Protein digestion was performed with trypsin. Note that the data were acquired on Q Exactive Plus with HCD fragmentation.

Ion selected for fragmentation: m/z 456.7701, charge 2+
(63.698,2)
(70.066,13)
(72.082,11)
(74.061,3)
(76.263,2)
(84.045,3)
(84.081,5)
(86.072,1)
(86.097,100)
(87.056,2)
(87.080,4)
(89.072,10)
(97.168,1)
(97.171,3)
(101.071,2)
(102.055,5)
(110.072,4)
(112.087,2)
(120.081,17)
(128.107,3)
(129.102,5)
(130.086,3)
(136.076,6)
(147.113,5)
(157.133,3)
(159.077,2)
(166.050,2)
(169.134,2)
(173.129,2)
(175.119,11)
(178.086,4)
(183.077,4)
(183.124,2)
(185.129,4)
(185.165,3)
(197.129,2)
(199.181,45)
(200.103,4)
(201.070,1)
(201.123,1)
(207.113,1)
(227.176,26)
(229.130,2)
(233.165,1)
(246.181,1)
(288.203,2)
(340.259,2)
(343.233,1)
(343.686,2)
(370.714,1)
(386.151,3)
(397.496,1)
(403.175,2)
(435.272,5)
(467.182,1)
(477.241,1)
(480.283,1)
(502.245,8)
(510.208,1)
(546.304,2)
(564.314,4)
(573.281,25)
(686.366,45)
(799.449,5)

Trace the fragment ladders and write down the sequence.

Converting the precursor at m/z 456.7701 (2+) to neutral mass gives 911.526 Da.

y series, C-terminal end first, starting from the mass of water plus a proton (19.018):
y1 175.119: +156.101 = R
y2 403.175: +228.056 = C(+125.05)
y3 502.245: +99.070 = V
y4 573.281: +71.036 = A
y5 686.366: +113.085 = L/I
y6 799.449: +113.083 = L/I
Subtract the last y ion from the whole peptide (MH+): 113.08 = L/I

The b ladder begins at 1.007 (a proton) and is read from the N-terminus:
b2 227.176: +226.169 = a gap consistent with L/I + L/I
b3 340.259: +113.083 = L/I

The match is the peptide LLIAVC(+125.05)R. Its calculated mass is 911.526 Da. Caveat: nothing in these steps tells L from I.

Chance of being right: 99%
Fragment ions: 72.082 (imm. V), 86.097 (imm. L/I), 112.087 (imm. R-NH3), 157.133 (IA-CO internal), 175.119 (y1), 185.129 (IA internal), 199.181 (a2), 227.176 (b2), 340.259 (b3), 343.686 (y5^2), 386.151 (y2-NH3), 403.175 (y2), 502.245 (y3), 573.281 (y4), 686.366 (y5), 799.449 (y6)